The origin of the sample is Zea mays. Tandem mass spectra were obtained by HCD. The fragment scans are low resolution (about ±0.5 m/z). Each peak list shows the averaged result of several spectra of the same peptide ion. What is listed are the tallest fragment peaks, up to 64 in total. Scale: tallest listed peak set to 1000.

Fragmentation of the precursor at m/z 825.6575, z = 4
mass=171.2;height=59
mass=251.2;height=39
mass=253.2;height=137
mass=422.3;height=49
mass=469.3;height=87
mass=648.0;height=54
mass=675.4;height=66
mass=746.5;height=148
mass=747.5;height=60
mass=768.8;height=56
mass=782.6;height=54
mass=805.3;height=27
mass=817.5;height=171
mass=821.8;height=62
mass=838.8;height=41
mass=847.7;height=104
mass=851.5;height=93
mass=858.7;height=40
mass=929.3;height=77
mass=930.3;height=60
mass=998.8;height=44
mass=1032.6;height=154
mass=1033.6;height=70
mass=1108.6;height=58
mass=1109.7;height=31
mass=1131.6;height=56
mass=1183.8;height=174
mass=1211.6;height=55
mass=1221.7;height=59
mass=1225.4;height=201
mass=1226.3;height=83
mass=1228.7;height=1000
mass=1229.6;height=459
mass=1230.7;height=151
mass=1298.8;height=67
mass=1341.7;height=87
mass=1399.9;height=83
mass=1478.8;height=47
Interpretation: NTTIFHHPALGDFELQHLPVGNDAELEER (0.90)
PTMs: none
Elemental formula: C146H219N41O47
Bonds covered: 10 of 28
Order not fixed by the main ion series: N1-H7, P8-D12, F13-L15, G21-D23, E25-R29
Identified fragments:
mass=171.2;height=59 ?
mass=251.2;height=39 ?
mass=253.2;height=137 ?
mass=422.3;height=49 ?
mass=469.3;height=87 ?
mass=648.0;height=54 ?
mass=675.4;height=66 y5
mass=746.5;height=148 y6
mass=747.5;height=60 y6 isotope
mass=768.8;height=56 ?
mass=782.6;height=54 ?
mass=805.3;height=27 ?
mass=817.5;height=171 y22³⁺
mass=821.8;height=62 ?
mass=838.8;height=41 ?
mass=847.7;height=104 b15²⁺
mass=851.5;height=93 b7
mass=858.7;height=40 ?
mass=929.3;height=77 ?
mass=930.3;height=60 ?
mass=998.8;height=44 y17²⁺
mass=1032.6;height=154 y9
mass=1033.6;height=70 y9 isotope
mass=1108.6;height=58 ?
mass=1109.7;height=31 ?
mass=1131.6;height=56 y10
mass=1183.8;height=174 ?
mass=1211.6;height=55 ?
mass=1221.7;height=59 ?
mass=1225.4;height=201 y22²⁺
mass=1226.3;height=83 ?
mass=1228.7;height=1000 y11
mass=1229.6;height=459 y11 isotope
mass=1230.7;height=151 ?
mass=1298.8;height=67 ?
mass=1341.7;height=87 y12
mass=1399.9;height=83 ?
mass=1478.8;height=47 y13